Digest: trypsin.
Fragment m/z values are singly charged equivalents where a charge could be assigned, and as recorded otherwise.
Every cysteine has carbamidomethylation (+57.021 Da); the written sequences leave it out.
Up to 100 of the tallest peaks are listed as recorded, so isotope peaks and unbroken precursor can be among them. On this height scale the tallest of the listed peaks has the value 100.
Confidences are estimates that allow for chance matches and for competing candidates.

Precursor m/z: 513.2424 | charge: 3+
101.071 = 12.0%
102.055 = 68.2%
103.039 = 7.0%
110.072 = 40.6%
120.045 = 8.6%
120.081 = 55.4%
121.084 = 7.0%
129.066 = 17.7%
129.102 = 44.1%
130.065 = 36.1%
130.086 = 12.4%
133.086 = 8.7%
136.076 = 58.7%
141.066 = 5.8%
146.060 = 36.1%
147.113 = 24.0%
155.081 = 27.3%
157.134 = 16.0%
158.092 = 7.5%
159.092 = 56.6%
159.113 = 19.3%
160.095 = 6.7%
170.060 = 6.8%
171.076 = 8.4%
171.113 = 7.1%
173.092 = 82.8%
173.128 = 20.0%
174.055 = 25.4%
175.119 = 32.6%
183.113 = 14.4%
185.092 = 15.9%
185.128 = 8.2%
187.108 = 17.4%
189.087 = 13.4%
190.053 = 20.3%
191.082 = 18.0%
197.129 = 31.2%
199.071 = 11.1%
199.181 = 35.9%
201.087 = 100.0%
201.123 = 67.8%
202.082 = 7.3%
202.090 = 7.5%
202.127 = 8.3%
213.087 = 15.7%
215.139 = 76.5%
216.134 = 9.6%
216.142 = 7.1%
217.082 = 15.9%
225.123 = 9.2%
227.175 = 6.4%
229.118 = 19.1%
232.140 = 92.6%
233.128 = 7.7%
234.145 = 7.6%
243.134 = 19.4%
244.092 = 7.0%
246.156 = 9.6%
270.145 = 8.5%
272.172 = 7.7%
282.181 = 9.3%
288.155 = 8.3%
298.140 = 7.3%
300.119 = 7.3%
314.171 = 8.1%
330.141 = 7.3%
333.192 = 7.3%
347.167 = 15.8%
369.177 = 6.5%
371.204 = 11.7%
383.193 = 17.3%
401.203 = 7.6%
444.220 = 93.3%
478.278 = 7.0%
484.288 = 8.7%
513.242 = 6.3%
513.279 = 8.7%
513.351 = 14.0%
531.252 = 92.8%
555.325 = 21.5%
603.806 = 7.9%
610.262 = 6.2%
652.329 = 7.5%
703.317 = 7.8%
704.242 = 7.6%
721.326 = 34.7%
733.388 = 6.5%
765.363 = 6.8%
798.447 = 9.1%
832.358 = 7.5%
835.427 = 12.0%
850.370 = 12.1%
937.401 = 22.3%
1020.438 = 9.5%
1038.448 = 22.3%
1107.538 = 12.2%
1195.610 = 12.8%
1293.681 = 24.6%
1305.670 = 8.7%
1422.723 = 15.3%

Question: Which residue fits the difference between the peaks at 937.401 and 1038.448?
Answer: A residue mass of 101.048, that of threonine (T), matches the observed gap of 101.047.

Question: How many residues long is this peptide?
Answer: The peptide has 14 residues.

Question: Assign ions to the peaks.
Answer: 102.055 E immonium, 158.092 y1-NH3, 159.092 W immonium, 160.095 W immonium iso1, 173.092 a2, 175.119 y1, 201.087 b2, 202.090 b2 iso1, 232.140 y2, 270.145 internal-SVT-H2O, 288.155 internal-SVT, 300.119 internal-SPD, 314.171 b3, 330.141 y3-NH3, 347.167 y3, 383.193 b4-H2O, 401.203 b4, 444.220 y4, 513.242 p^3+, 531.252 y5, 703.317 y6-H2O, 721.326 y6, 832.358 y7-H2O, 850.370 y7, 937.401 y8, 1020.438 y9-H2O, 1038.448 y9

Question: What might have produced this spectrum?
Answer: AELSVTSEW[+3.9949]SPDGR, 90%

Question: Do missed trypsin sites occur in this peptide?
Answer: None present.

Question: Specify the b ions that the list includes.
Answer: b2, b3 and b4.

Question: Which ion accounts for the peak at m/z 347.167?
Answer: m/z 347.167: y3, the last 3 residues (DGR), charge 1+.